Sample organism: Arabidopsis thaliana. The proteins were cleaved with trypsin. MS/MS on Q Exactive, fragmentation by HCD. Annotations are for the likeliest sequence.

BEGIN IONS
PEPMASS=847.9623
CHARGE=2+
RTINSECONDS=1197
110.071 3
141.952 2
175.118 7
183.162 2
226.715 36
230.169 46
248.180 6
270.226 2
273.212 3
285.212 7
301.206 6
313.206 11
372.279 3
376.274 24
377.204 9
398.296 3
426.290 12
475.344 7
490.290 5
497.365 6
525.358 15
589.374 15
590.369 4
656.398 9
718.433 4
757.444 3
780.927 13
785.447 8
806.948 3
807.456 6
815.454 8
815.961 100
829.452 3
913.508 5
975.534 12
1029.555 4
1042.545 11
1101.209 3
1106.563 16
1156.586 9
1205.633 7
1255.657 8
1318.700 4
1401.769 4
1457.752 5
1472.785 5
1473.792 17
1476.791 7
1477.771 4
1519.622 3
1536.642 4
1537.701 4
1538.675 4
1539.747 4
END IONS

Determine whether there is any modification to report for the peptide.
Yes. Modification entry: a TMT 6/10/11-plex tag on the N-terminus, oxidation on M1 and a TMT 6/10/11-plex tag on K10.

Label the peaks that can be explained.
y1 +K(tmt) at 376.274, y2 +V at 475.344, y4 +EN at 718.433, y6 +EQ at 975.534, y8 +VM at 1205.633, y9 +L at 1318.700, b1 +(tmt)-M(ox) at 377.204, b2 +L at 490.290, b3 +V at 589.374, b7 at 1106.563, y5-NH3 at 829.452, b2-CH4SO at 426.290, b3-CH4SO at 525.358, b4-CH4SO at 656.398, b5-CH4SO at 785.447, b6-CH4SO at 913.508, b7-CH4SO at 1042.545, b8-CH4SO at 1156.586, b9-CH4SO at 1255.657, prec-CH4SO++ at 815.961, whole tag at 230.169, b3 isotope at 590.369

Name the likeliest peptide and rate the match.
  (tmt)-M(ox)LVMEQENVK(tmt) (prob. 99%)

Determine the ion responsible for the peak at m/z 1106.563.
m/z 1106.563 is labelled b7, which refers to the first 7 residues (MLVMEQE), charge 1+.

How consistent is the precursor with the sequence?
From the calculated m/z, 847.9647, an error of -2.8 ppm follows.

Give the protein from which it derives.
Ribulose bisphosphate carboxylase/oxygenase activase, chloroplastic (RCA, P10896), residues 399 to 408 (other genes whose proteins hold it: 1).

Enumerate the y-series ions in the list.
y1, y2, y4, y6, y8 and y9.